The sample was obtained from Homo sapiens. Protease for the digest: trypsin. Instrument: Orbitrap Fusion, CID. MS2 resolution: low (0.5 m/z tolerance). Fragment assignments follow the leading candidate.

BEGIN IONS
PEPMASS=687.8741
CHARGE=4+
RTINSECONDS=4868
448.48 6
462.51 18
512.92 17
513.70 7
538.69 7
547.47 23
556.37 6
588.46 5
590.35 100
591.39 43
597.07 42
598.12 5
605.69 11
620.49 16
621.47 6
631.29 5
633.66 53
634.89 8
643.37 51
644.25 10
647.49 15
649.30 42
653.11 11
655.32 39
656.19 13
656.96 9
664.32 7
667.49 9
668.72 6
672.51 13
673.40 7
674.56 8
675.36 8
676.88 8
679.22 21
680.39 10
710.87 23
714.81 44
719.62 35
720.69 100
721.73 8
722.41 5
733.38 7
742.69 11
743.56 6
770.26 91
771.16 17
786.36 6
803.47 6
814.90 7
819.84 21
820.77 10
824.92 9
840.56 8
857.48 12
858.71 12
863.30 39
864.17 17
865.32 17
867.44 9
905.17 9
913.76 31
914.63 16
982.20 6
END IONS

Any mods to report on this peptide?
Yes, list a TMT 6/10/11-plex tag on the N-terminus, a TMT 6/10/11-plex tag on K18 and a TMT 6/10/11-plex tag on K21.

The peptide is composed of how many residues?
21 residues.

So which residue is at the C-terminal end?
Lysine [K].

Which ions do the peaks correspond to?
b7(2+) = 462.51 | b8(2+) = 512.92 | b9(2+) = 556.37 | b4 = 590.35 | b4+i = 591.39 | b10(2+) = 605.69 | y3 = 620.49 | y3+i = 621.47 | y8(2+) = 633.66 | b11-18(2+) = 647.49 | y15(3+) = 655.32 | y10(2+) = 719.62 | y17(3+) = 720.69 | y11(2+) = 770.26 | b6 = 786.36 | y12(2+) = 819.84 | y13(2+) = 863.30 | y14(2+) = 913.76 | y15(2+) = 982.20

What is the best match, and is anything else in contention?
1) [+229.1629]-STGDVPHTSVTGDSGSGK[+229.1629]PFK[+229.1629]	99%

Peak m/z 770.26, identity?
It is y11(2+) at m/z 770.26: the last 11 residues (TGDSGSGKPFK), charge 2+.

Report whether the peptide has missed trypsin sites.
Missed cleavages: none.